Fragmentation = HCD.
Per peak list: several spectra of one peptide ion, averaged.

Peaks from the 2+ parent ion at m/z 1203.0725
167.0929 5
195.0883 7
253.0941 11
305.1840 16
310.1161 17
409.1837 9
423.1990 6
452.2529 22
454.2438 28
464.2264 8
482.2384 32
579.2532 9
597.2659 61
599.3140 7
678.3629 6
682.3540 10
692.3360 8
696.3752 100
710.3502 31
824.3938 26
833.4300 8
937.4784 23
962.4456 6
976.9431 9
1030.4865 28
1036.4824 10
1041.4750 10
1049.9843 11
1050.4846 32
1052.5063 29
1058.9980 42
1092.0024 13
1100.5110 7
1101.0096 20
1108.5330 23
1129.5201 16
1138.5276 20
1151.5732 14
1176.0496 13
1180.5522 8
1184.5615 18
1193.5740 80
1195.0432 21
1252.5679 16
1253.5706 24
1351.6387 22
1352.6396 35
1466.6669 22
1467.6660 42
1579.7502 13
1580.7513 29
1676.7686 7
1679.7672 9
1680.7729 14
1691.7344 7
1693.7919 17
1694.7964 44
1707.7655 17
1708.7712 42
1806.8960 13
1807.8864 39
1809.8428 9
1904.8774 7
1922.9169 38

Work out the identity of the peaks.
{"305.18": "y3", "310.12": "GHD internal", "409.18": "VGHD internal", "423.20": "GHDL internal", "452.25": "y4", "454.24": "a5", "464.23": "b5-H2O", "482.24": "b5", "579.25": "b6-H2O", "597.27": "b6", "678.36": "y6-H2O", "682.35": "a7", "692.34": "b7-H2O", "696.38": "y6", "710.35": "b7", "824.39": "b8", "833.43": "y7", "937.48": "b9", "1052.51": "b10", "1151.57": "b11"}

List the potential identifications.
STVGHDLNLDVCSKCHPFFTGK
Confidence: 99%

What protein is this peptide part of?
Large ribosomal subunit protein bL31 (rpmE, P0A7M9), residues 26 to 47.

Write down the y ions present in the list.
y3, y4, y6 and y7.